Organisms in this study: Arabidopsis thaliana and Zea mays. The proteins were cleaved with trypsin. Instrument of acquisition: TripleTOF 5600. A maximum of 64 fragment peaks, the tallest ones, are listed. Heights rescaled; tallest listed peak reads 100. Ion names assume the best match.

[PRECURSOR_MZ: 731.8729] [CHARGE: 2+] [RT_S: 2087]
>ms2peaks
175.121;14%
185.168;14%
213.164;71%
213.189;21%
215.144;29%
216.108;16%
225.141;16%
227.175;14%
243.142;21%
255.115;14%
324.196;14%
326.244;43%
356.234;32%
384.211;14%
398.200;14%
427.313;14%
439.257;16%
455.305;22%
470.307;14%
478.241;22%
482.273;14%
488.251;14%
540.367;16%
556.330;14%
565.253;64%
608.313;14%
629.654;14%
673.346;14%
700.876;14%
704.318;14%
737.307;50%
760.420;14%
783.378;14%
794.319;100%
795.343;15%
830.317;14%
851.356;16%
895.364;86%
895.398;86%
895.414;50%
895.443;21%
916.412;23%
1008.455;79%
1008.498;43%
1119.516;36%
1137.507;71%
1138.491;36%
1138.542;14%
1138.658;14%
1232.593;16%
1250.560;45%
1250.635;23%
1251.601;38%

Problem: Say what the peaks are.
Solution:
y1 +R	175.121
y4 +TSD	478.241
y5 +S	565.253
y7 +GD	737.307
y8 +G	794.319
y9 +T	895.364
y10 +L	1008.455
y11 +E	1137.507
y12 +L	1250.560
b2 +VL	213.164
b3 +L	326.244
b4 +E	455.305
y11-H2O	1119.516
y12-H2O	1232.593
y13-H2O++	673.346
a2	185.168
int(LT)	215.144
int(LL)	227.175

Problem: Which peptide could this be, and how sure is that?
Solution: VLLELTGGDSTSDR
How sure: high, 99%

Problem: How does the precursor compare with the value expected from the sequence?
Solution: The calculated m/z comes out at 731.8728, for an error of +0.1 ppm.

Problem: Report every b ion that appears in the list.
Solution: b2, b3 and b4.